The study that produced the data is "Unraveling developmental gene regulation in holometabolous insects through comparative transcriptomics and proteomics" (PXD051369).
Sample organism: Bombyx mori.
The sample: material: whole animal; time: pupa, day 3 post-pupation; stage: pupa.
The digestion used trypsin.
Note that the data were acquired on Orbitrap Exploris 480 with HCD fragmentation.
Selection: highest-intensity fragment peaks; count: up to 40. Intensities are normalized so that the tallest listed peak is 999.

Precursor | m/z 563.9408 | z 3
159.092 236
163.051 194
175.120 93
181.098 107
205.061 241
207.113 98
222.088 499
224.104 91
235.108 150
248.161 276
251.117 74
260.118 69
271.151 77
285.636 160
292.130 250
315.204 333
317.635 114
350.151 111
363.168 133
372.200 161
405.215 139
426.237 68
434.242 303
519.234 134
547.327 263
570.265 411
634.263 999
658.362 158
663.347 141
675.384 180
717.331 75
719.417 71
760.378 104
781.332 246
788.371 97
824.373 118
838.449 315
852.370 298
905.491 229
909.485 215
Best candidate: RNTM[Oxidation]DFAYQLWTK
Est. probability: 99%
Mods: oxidation on M4
Formula: C76H112N20O22S
Theoretical neutral mass: 1688.7981 Da
Mass error: +1.5 ppm
Intensity explained: 70%
Bond coverage: 10 of 12
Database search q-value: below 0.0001
Matched peaks:
159.092	imm(W)
207.113	internal-AY-CO
235.108	internal-AY
248.161	y2
251.117	b4-H2O++
260.118	b4++
271.151	b2
292.130	internal-YQ
317.635	b5++
363.168	internal-AYQ
372.200	b3
405.215	internal-YQL
434.242	y3
519.234	b4
547.327	y4
570.265	b5-CH4SO
634.263	b5
658.362	y5-NH3
675.384	y5
717.331	b6-CH4SO
781.332	b6
788.371	b7-CH4SO
824.373	a7
838.449	y6
852.370	b7
909.485	y7